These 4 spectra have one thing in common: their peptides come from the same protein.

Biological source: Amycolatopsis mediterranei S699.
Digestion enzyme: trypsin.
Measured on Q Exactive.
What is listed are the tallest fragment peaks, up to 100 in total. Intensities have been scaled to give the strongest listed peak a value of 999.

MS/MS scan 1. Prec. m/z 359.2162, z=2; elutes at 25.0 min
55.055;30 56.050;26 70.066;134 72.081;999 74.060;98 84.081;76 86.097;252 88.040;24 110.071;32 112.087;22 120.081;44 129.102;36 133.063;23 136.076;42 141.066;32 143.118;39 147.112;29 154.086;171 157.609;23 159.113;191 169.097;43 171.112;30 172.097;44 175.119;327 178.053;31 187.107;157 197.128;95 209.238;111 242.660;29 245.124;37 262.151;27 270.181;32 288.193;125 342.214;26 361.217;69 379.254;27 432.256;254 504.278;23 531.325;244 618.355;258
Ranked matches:
#1 VSVAVSR (99%)
Identified fragments: {"Imm-V": 72.081, "Imm-R-17": 112.087, "internal-VA-28": 143.118, "a2": 159.113, "b2-18": 169.097, "internal-VA": 171.112, "y1": 175.119, "b2": 187.107, "y2-17": 245.124, "y2": 262.151, "internal-VAV": 270.181, "y3": 361.217, "y4": 432.256, "y5": 531.325, "y6": 618.355}

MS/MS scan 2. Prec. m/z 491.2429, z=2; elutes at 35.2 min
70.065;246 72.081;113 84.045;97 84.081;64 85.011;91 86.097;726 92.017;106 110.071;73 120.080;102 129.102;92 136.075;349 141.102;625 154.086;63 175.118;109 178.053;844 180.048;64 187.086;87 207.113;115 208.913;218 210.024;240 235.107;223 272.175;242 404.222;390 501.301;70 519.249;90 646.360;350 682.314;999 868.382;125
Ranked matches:
#1 LWYDTQR (99%)
Identified fragments: {"Imm-Q-17": 84.045, "Imm-L/I": 86.097, "Imm-Y": 136.075, "y1": 175.118, "a2": 272.175, "y3": 404.222, "y4": 519.249, "y5": 682.314, "y6": 868.382}

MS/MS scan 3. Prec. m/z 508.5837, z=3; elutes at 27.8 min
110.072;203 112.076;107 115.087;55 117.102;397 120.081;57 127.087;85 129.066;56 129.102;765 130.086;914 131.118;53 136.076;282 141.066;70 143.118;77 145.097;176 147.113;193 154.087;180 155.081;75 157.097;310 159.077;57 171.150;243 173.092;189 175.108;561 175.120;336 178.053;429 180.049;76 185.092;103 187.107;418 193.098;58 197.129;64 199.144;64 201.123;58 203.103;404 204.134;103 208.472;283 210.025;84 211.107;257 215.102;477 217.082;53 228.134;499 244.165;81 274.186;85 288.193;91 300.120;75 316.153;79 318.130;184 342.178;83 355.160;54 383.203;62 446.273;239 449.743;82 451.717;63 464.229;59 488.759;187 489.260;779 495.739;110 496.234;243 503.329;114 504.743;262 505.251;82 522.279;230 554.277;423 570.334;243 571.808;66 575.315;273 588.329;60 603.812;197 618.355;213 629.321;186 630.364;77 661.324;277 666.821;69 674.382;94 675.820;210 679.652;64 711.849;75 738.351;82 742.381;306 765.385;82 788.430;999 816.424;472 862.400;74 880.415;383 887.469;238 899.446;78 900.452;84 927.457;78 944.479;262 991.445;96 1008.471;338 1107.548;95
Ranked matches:
#1 TTDVVQDM[Oxidation]DSLRK (99%)
Identified fragments: {"y1-18": 129.102, "y1-17": 130.086, "y1": 147.113, "a2": 175.108, "b2-18": 185.092, "b2": 203.103, "b3-18": 300.120, "internal-TDV": 316.153, "b3": 318.130, "y6^2": 383.203, "y8-18^2": 495.739, "y8-17^2": 496.234, "y4": 503.329, "y8^2": 504.743, "y9-64^2": 522.279, "y9^2": 554.277, "y10-64^2": 571.808, "y10^2": 603.812, "y5": 618.355, "y11-64^2": 629.321, "y11^2": 661.324, "y12^2": 711.849, "y6": 765.385, "y7-64": 816.424, "y7-18": 862.400, "y7": 880.415, "y8-64": 944.479, "y8-17": 991.445, "y8": 1008.471, "y9": 1107.548}
Apparently also in the isolation window: VQNVEGITR, charge 2, m/z 508.28; its peaks: y1 175.120, b2 228.134, b3 342.178, y4 446.273, y5 575.315, y6 674.382, y7 788.430

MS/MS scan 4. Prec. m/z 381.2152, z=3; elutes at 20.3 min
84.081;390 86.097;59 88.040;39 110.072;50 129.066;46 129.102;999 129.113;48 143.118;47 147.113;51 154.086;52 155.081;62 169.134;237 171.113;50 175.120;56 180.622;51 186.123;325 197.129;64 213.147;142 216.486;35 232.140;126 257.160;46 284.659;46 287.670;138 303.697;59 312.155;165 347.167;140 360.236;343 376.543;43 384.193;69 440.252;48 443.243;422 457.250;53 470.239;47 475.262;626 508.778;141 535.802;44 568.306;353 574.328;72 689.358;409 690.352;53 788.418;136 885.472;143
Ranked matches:
#1 AGKPVDVDGRK (99%)
Identified fragments: {"Imm-K-17": 84.081, "Imm-D": 88.040, "b2": 129.066, "y1-18": 129.102, "Imm-R": 129.113, "y1": 147.113, "internal-PV-28": 169.134, "y3^2": 180.622, "internal-GK": 186.123, "internal-PV": 197.129, "b3": 257.160, "b6^2": 284.659, "y5^2": 287.670, "internal-PVD": 312.155, "y3": 360.236, "internal-KPVD": 440.252, "y8^2": 443.243, "y4-18": 457.250, "y4": 475.262, "y10^2": 535.802, "b6": 568.306, "y5": 574.328, "y6": 689.358, "y7": 788.418, "y8": 885.472}

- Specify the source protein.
  Peptidase (RAM_31010, A0A9R0P1Y4).

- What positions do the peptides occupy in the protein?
  VSVAVSR (71-77), TTDVVQDMDSLRK (183-195), LWYDTQR (281-287), AGKPVDVDGRK (404-414).

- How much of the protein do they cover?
  Coverage = 38/527 residues = 7%.